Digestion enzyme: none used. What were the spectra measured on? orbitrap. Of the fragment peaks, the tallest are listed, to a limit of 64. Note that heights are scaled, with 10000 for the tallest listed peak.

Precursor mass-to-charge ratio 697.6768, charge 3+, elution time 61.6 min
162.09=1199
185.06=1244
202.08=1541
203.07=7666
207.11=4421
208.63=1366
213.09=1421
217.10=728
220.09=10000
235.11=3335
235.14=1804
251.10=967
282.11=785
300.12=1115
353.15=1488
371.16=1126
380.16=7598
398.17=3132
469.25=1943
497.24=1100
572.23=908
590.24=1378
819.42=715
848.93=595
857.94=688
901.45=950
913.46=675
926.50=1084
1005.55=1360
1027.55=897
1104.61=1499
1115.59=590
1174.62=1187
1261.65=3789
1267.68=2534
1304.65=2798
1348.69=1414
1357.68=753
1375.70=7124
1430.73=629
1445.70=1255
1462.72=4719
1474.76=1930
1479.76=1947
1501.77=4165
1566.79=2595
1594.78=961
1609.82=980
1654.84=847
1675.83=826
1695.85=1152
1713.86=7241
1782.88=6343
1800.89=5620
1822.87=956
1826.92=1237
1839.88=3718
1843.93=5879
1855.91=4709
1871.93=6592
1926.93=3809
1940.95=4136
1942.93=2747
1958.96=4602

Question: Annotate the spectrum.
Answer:
  202.08 y2-H2O
  203.07 y2-NH3
  207.11 a2
  213.09 internal PD
  217.10 b2-H2O
  220.09 y2
  235.11 b2
  251.10 internal SY
  282.11 internal PDS-H2O
  300.12 internal PDS
  371.16 internal APDS
  380.16 b3-H2O
  398.17 b3
  469.25 a4
  497.24 b4
  572.23 y6-H2O
  590.24 y6
  848.93 b15-NH3++
  1375.70 y13-H2O
  1430.73 b12
  1462.72 y14-H2O
  1501.77 b13
  1594.78 y15
  1675.83 y16-H2O
  1695.85 b15-H2O
  1713.86 b15
  1782.88 b16-H2O
  1800.89 b16
  1839.88 y17-NH3
  1843.93 a17
  1871.93 b17
  1926.93 y18-NH3
  1940.95 b18-H2O
  1958.96 b18

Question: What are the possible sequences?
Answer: {"FSYVNSFTKRTVAPDSASN": "very high, 99%"}

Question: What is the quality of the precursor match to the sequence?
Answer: m/z (calc) = 697.6762; error = +0.8 ppm.

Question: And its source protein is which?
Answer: Centrosomal protein of 128 kDa (CEP128, Q6ZU80), residues 1056 to 1074.

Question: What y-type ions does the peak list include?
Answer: y2, y6 and y15.